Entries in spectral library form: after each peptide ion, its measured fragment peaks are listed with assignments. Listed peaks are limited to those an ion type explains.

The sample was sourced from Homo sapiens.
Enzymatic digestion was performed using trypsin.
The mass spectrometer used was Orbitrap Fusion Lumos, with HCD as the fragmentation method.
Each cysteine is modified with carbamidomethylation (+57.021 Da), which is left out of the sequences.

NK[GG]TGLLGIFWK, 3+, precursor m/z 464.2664
159.091 41 W immonium
333.191 73 y2
480.260 91 y3
593.342 38 y4
628.341 84 b5
650.367 100 y5
Estimated probability: 0.99